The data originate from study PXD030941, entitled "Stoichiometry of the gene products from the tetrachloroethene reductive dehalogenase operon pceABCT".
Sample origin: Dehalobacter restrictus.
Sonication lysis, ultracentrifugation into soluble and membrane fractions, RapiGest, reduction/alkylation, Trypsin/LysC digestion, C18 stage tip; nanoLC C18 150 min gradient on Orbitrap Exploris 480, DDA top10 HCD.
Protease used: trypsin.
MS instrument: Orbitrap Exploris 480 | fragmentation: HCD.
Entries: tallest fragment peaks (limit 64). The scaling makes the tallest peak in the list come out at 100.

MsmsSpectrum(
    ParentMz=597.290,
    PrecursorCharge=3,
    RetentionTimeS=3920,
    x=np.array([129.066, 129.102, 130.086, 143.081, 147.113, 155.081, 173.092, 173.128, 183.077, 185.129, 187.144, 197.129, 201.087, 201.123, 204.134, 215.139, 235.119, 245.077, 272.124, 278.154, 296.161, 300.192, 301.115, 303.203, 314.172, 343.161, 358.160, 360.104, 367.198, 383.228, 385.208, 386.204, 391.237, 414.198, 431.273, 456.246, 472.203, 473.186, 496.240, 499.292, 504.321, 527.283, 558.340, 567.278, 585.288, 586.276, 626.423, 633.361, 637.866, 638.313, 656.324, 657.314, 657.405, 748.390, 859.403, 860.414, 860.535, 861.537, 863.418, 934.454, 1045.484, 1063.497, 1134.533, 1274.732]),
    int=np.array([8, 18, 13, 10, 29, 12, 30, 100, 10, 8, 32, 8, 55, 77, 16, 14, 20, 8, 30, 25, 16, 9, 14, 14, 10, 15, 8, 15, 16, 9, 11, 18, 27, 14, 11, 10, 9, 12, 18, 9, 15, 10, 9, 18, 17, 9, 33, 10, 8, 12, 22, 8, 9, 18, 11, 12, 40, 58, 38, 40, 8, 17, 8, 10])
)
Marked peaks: y1 at 147.113, y2 at 278.154, y3 at 391.237, y4 at 504.321, y5 at 633.361, y6 at 748.390, y7 at 863.418, y8 at 934.454, y9 at 1063.497, y10 at 1134.533, b2 at 201.087, b3 at 314.172, b4 at 385.208, b6 at 585.288, b7 at 656.324, y1-H2O at 129.102, y1-NH3 at 130.086, y9-H2O at 1045.484, b2-H2O at 183.077, b3-H2O at 296.161, b4-H2O at 367.198, b5-H2O at 496.240, b6-H2O at 567.278, b7-H2O at 638.313, a2 at 173.092, int. AEA at 272.124, int. AEAA at 343.161, int. DEL at 358.160, int. DDE at 360.104, int. DDEL at 473.186
Top hit: EALAEAAAEADDELLMK
Conf.: 99%
Lower-ranked matches: nothing close
Modifications: none; Elemental formula: C75H124N18O30S; Theoretical neutral mass: 1788.8451 Da; Intensity explained: 47%; Cleavages seen: 14 of 16; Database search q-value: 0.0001; Protein: Elongation factor G (GQ588_08695, A0A857DHC2); Species: Dehalobacter restrictus; Precursor neutral mass: 1788.848 Da